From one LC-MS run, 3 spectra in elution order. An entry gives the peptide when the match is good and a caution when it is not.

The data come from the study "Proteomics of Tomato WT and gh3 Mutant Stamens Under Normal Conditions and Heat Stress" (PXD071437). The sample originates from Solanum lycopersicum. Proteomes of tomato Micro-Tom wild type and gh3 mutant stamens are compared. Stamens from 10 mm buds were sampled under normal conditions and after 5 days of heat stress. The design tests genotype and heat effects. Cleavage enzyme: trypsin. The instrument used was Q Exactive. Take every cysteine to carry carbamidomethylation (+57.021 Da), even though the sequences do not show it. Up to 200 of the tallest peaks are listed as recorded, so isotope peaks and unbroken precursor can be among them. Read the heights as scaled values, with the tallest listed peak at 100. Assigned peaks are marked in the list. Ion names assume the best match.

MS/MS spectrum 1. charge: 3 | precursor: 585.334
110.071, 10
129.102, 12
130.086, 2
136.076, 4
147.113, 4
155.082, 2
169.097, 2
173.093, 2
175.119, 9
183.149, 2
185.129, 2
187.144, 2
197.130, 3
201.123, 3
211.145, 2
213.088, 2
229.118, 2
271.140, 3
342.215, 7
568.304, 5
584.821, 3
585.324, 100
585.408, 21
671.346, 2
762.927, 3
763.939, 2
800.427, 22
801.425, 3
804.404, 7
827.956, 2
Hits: unassigned
Precursor neutral mass: 1752.980 Da

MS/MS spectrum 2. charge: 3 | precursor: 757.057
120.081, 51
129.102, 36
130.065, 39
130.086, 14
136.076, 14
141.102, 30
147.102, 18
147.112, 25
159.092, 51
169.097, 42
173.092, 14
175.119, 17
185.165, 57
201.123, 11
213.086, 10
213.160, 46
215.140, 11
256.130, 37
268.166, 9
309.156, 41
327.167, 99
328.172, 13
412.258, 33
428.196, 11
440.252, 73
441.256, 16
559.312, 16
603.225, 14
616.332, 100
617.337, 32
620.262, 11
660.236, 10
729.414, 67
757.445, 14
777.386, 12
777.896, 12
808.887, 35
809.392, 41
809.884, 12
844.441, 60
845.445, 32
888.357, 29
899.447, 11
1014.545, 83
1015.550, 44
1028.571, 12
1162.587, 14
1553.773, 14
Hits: unassigned
Precursor neutral mass: 2268.149 Da

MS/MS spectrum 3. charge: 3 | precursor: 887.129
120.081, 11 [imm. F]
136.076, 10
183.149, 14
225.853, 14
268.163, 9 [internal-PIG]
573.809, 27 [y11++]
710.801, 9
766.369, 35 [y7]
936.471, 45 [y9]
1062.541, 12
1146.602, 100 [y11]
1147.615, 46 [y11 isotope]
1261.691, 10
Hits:
* GEADLMLAGGTEAAIIPIGLGGFVACR, probability 30%
* GEADLMIAGGTEAAIIPIGLGGFVACR, probability 30%
* anything else, probability 40%
Precursor neutral mass: 2658.365 Da